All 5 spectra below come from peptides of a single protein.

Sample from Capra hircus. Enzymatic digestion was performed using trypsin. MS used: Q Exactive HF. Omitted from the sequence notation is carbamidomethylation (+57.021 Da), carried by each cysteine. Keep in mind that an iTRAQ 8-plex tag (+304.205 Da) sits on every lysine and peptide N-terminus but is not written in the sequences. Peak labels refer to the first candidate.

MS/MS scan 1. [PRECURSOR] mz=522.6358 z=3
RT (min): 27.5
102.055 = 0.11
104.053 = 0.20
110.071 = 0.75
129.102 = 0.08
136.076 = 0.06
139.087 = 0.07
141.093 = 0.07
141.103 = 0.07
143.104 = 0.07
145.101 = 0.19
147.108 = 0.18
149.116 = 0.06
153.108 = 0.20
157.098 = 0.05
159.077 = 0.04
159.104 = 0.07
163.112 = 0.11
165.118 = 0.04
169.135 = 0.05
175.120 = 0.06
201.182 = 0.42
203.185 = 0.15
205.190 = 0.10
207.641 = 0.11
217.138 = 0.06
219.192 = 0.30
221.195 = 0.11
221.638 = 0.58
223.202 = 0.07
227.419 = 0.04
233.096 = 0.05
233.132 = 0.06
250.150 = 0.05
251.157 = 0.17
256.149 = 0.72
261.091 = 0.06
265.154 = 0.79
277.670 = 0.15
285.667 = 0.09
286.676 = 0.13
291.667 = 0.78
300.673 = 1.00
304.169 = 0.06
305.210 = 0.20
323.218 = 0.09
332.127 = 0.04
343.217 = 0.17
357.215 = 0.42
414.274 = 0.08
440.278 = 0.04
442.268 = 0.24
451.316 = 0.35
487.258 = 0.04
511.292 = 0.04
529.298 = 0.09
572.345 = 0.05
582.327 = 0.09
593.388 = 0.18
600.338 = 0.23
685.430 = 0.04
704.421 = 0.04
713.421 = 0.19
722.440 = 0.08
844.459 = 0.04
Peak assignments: y_1 +K (451.316); y_3 +AA (593.388); y_4 +E (722.440); b_1 +H (442.268); b_1 2+ (221.638); b_2 +S (529.298); b_2 2+ (265.154); b_3 +A (600.338); b_3 2+ (300.673); b_4 +L (713.421); b_4 2+ (357.215); b_5 +M (844.459); b_6 2+ +E (487.258); y_4-H2O (704.421); b_2-H2O (511.292); b_2-H2O 2+ (256.149); b_3-H2O (582.327); b_3-H2O 2+ (291.667); a_1 (414.274); a_3 (572.345); a_4 (685.430); internal-SA (159.077); internal-ME-CO (233.096); internal-ME (261.091); internal-MEA (332.127); E immonium (102.055); M immonium (104.053); H immonium (110.071); cleaved tag (305.210)
Likeliest peptide: HSALMEAAK, 0.99

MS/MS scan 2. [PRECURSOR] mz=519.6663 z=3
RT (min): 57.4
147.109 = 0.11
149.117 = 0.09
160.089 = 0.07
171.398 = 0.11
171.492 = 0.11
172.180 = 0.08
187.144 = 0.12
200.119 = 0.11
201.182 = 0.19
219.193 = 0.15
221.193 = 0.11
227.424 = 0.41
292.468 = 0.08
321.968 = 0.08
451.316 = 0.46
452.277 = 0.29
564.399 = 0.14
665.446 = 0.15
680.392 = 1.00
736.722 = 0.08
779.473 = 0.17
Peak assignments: y_1 +K (451.316); y_2 +I (564.399); y_3 +T (665.446); b_1 +F (452.277); b_3 +LD (680.392)
Likeliest peptide: FLDVLTIK, 0.99

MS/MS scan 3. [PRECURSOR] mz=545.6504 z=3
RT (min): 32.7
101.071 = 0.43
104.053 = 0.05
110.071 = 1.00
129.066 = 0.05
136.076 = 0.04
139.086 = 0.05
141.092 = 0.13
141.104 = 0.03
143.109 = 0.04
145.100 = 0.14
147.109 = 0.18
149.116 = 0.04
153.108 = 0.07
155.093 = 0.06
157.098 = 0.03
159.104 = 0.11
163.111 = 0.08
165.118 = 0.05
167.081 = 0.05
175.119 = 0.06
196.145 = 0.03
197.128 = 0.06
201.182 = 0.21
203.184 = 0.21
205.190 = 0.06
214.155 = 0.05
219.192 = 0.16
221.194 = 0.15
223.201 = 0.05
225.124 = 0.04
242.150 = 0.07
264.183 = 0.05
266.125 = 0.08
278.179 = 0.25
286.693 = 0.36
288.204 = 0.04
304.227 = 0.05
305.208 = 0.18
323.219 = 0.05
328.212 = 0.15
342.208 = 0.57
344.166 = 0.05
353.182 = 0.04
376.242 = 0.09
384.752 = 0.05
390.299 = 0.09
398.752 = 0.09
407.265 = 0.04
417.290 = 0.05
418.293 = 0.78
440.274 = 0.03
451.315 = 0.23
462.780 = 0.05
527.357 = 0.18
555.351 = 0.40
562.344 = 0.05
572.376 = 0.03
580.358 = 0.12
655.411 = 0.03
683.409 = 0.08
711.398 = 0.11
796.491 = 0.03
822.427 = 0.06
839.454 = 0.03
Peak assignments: y_1 +K (451.315); y_2 +E (580.358); y_3 +M (711.398); y_4 +Q (839.454); b_1 +L (418.293); b_2 +H (555.351); b_2 2+ (278.179); b_3 +Q (683.409); b_3 2+ (342.208); b_4 +L (796.491); b_4 2+ (398.752); b_5 2+ +Q (462.780); y_2-H2O (562.344); y_4-NH3 (822.427); a_1 (390.299); a_2 (527.357); a_3 (655.411); internal-QL-CO (214.155); internal-QL (242.150); internal-HQ (266.125); Q immonium (101.071); M immonium (104.053); H immonium (110.071); cleaved tag (305.208)
Likeliest peptide: LHQLQMEK, 0.99

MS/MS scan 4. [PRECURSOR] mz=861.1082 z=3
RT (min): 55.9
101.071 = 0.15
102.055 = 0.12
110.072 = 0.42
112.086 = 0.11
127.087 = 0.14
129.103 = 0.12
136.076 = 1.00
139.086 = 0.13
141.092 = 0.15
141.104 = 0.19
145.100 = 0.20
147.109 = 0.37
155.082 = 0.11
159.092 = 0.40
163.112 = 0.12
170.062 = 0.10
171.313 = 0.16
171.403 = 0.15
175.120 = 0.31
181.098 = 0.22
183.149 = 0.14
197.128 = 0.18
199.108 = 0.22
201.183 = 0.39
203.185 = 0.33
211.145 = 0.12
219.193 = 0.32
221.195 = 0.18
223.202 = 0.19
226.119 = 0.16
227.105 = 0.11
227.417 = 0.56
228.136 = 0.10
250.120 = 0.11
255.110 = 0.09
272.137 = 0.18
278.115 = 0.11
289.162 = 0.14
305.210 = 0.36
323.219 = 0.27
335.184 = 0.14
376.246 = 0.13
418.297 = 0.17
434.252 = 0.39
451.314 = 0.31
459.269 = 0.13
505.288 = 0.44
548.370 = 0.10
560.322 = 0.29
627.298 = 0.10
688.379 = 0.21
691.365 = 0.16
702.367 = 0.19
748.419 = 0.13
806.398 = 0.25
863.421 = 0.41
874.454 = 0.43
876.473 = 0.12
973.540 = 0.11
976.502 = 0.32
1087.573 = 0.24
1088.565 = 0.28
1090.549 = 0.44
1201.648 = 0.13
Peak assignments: y_1 +R (175.120); y_2 +N (289.162); y_4 +GL (459.269); y_5 +T (560.322); y_6 +Q (688.379); y_7 +W (874.454); y_8 +V (973.540); y_9 +N (1087.573); b_1 +E (434.252); b_2 +A (505.288); b_3 +W (691.365); b_4 +D (806.398); b_5 +G (863.421); b_6 +L (976.502); b_7 +N (1090.549); y_2-NH3 (272.137); internal-LN (228.136); internal-NY-CO (250.120); internal-NY (278.115); Q immonium (101.071); E immonium (102.055); R-NH3 immonium (112.086); Y immonium (136.076); W immonium (159.092); cleaved tag (305.210)
Likeliest peptide: EAWDGLNYQINVWQTGLNR, 0.99

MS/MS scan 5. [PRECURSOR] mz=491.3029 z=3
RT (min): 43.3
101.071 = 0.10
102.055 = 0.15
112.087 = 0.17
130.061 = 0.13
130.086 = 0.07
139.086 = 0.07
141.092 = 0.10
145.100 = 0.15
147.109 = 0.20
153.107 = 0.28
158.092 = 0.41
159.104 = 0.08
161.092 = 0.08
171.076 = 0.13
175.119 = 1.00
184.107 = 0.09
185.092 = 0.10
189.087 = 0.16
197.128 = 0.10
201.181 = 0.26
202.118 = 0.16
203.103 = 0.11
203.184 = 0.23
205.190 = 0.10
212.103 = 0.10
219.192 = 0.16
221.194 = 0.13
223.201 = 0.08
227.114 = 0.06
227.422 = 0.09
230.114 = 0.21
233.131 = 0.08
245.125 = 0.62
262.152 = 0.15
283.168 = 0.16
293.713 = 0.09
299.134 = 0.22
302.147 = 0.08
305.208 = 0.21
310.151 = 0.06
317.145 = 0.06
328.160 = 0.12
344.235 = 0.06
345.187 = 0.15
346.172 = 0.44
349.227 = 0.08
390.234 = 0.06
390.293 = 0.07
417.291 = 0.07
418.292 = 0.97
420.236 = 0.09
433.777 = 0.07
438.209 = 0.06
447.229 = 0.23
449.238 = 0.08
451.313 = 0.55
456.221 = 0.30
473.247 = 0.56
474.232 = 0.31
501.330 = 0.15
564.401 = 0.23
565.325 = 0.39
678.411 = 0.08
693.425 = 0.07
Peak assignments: y_1 +K (451.313); y_2 +L (564.401); y_3 +E (693.425); b_1 +L (418.292); b_2 +M[+15.9949] (565.325); b_3 +L (678.411); b_2-CH4SO (501.330); a_1 (390.293); E immonium (102.055); cleaved tag (305.208)
Likeliest peptide: LM[+15.9949]LTELK, 0.99

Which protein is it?
Nesprin-2 (SYNE2, A0A452F2C5).